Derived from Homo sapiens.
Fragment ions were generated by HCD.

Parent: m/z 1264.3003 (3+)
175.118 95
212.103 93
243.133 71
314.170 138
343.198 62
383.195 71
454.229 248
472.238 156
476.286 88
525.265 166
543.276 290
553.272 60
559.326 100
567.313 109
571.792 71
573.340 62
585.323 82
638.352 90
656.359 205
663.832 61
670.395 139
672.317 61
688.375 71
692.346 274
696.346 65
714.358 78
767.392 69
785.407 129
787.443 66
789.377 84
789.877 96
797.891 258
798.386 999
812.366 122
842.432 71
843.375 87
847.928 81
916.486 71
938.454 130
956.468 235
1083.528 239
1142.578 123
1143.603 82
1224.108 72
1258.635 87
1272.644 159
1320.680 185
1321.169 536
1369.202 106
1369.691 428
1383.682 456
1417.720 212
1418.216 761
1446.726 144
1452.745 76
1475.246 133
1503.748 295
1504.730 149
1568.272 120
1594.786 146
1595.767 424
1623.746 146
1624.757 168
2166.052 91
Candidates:
  ASALEALEGGGPPPPPALPTWSVPN[+0.9840]GPSPEEVEQQKR (prob. 99%)
Molecular formula: C168H260N44O56; Calculated monoisotopic mass: 3789.8850 Da; Error: -1.6 ppm; Share of listed intensity explained: 78%; Backbone bonds with an ion: 23 of 36; Protein: Vasodilator-stimulated phosphoprotein (VASP, P50552); Location: 107-143; Organism: Homo sapiens; Observed mass: 3789.879 Da
Peak labels:
mz,ion
175.118,y1 +R
559.326,y4 +QQK
688.375,y5 +E
787.443,y6 +V
916.486,y7 +E
1142.578,y9 +PE
571.792,y9^2
663.832,y11^2 +PS
1383.682,y12 +G
692.346,y12^2
1595.767,y14 +PN[+0.9840]
798.386,y14^2
847.928,y15^2 +V
2166.052,y19
1083.528,y19^2
1224.108,y22^2 +PAL
1272.644,y23^2 +P
1321.169,y24^2 +P
1369.691,y25^2 +P
1418.216,y26^2 +P
1446.726,y27^2 +G
1475.246,y28^2 +G
1503.748,y29^2 +G
1568.272,y30^2 +E
343.198,b4
472.238,b5 +E
543.276,b6 +A
656.359,b7 +L
785.407,b8 +E
842.432,b9 +G
956.468,b11 +GG
789.377,y14-18^2
789.877,y14-17^2
212.103,b3-18
454.229,b5-18
525.265,b6-18
638.352,b7-18
767.392,b8-18
938.454,b11-18
1258.635,precursor-17^3
243.133,internal-LE
314.170,internal-ALE
476.286,internal-PPPAL
573.340,internal-PPPPAL